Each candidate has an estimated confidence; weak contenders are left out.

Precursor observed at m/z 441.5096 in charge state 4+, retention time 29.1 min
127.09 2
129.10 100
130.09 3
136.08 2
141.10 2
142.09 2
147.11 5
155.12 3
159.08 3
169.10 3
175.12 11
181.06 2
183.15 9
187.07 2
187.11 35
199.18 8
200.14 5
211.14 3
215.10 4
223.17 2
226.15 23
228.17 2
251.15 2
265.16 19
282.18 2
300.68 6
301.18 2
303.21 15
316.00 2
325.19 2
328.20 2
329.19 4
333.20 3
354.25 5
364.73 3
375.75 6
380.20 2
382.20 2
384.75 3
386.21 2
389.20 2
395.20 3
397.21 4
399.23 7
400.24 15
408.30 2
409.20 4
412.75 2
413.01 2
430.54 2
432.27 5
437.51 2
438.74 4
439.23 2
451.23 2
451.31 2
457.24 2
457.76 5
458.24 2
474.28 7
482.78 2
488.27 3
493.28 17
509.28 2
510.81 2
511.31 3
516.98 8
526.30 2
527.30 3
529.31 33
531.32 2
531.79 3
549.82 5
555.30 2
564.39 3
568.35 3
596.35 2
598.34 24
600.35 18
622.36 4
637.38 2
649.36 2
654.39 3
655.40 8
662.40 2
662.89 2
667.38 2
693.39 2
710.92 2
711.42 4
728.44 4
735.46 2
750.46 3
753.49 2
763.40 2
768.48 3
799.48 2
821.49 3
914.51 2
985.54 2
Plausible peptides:
  DVKPKPIADAKAPEKR 99%
Elemental formula: C78H135N23O23
Calculated mass: 1762.0101 Da
Precursor error: -0.5 ppm
Explained intensity: 57%
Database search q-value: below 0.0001
From protein: Microtubule-associated protein 4 (MAP4, P27816)
Protein positions: 770-785
Precursor neutral mass: 1762.009 Da
What each peak is: {"141.10": "internal-AP-CO", "159.08": "internal-AD-CO", "169.10": "internal-AP", "175.12": "y1", "183.15": "internal-PI-CO", "187.07": "internal-AD", "187.11": "a2", "200.14": "internal-AK", "211.14": "internal-PI", "215.10": "b2", "226.15": "internal-KP", "228.17": "internal-VK", "265.16": "y4²⁺", "282.18": "internal-PIA", "300.68": "y5²⁺", "303.21": "y2", "325.19": "b3-H2O", "333.20": "b6²⁺", "354.25": "internal-KPK", "364.73": "y6²⁺", "386.21": "internal-ADAK", "399.23": "y11³⁺", "400.24": "y7²⁺", "412.75": "y15⁴⁺", "413.01": "y15⁴⁺ 13C", "457.76": "y8²⁺", "474.28": "y13³⁺", "482.78": "b9²⁺", "493.28": "y9²⁺", "516.98": "y14³⁺", "529.31": "y4", "549.82": "y10²⁺", "568.35": "b5", "598.34": "y11²⁺", "600.35": "y5", "622.36": "internal-PKPIAD", "662.40": "y12²⁺", "710.92": "y13²⁺", "711.42": "y6-NH3", "728.44": "y6", "799.48": "y7", "914.51": "y8", "985.54": "y9"}

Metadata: Organisms in this study: Homo sapiens and Mus musculus. The proteins underwent trypsin digestion. Run on Q Exactive.